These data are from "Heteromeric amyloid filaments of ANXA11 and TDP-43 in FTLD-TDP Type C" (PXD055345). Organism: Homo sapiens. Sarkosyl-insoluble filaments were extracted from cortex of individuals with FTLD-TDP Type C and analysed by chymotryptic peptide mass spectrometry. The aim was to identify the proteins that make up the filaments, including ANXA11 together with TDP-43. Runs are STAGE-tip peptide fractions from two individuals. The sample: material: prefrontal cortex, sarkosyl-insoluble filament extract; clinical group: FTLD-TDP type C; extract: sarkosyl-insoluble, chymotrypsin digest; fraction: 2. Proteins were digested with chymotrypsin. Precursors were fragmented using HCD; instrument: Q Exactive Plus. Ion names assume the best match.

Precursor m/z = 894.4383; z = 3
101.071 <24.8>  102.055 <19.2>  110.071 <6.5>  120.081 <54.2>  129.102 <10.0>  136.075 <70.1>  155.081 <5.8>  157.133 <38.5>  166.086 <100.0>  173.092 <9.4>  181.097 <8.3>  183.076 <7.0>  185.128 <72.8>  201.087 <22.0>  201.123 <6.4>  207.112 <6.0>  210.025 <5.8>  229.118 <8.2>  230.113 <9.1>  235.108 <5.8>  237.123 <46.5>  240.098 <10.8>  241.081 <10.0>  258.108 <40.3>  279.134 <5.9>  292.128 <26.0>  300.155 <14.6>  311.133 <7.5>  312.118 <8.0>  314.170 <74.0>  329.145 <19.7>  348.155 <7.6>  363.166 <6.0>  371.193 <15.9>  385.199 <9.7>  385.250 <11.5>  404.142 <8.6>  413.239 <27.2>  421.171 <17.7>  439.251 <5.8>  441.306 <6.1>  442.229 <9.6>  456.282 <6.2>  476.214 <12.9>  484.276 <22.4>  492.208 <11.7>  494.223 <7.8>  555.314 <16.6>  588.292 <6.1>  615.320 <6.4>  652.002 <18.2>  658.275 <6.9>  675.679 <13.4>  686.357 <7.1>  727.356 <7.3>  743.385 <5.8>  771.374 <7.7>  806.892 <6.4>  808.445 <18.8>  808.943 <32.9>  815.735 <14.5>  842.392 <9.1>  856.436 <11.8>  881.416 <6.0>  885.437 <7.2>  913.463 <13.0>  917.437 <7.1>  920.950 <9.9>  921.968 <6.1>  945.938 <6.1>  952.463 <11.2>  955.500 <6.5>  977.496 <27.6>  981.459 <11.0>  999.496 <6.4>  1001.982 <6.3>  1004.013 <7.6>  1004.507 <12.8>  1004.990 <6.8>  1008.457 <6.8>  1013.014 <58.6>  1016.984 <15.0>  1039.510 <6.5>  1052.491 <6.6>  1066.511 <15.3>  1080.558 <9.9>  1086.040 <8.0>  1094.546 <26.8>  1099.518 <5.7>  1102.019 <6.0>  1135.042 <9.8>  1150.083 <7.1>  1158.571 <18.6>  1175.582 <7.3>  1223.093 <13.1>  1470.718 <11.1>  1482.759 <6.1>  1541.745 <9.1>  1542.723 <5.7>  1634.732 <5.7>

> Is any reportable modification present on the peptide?
No, none.

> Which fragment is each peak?
y(1) (166.086); y(2) (237.123); y(4) (494.223); y(20)²⁺ (1099.518); y(21)²⁺ (1135.042); b(2) (185.128); b(3) (314.170); b(4) (413.239); b(5) (484.276); b(6) (555.314); b(8) (727.356); b(9) (842.392); b(18)²⁺ (913.463); b(19)²⁺ (977.496); b(20)²⁺ (1013.014); b(21)²⁺ (1094.546); b(22)²⁺ (1158.571); b(23)²⁺ (1223.093); y(3)-H2O (348.155); y(4)-H2O (476.214); b(10)-H2O (952.463); b(11)-H2O (1080.558); b(20)-H2O²⁺ (1004.013); b(20)-NH3²⁺ (1004.507); b(21)-NH3²⁺ (1086.040); a(2) (157.133); a(5) (456.282); internal-AE-CO (173.092); internal-AE-H2O (183.076); internal-AE (201.087); internal-EV-CO (201.123); internal-AY-CO (207.112); internal-EV (229.118); internal-QE-CO (230.113); internal-AY (235.108); internal-QE-H2O (240.098); internal-QE (258.108); internal-YQ (292.128); internal-AEV (300.155); internal-QEA-H2O (311.133); internal-QEA (329.145); internal-QAY (363.166); internal-AEVA (371.193); internal-YQE (421.171); internal-AYQE (492.208); immonium Q (101.071); immonium E (102.055); immonium F (120.081); immonium Y (136.075)

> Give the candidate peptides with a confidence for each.
LAEVAAGDDKKGIVDQSQQAYQEAF
Match probability: 99%

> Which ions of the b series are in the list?
b2, b3, b4, b5, b6, b8, b9, b18, b19, b20, b21, b22 and b23.